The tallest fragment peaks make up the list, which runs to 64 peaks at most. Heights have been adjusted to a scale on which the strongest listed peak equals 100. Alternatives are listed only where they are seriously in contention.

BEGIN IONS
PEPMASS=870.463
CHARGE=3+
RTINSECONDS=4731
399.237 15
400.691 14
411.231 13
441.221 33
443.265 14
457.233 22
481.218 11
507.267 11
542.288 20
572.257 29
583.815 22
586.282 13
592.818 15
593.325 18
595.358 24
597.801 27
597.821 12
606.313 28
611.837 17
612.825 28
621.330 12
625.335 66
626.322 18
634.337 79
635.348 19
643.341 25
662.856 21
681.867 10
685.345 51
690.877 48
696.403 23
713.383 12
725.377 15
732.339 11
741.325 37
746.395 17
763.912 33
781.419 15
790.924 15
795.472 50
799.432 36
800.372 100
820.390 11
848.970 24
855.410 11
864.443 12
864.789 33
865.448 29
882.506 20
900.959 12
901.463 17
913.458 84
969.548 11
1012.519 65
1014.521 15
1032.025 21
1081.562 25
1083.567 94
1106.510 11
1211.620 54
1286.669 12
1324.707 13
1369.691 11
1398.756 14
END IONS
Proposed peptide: none found

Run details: Organism: Adineta vaga. Sample details: material: whole animal soluble protein extract. Cleaved with trypsin. Instrument for these spectra: timsTOF Pro.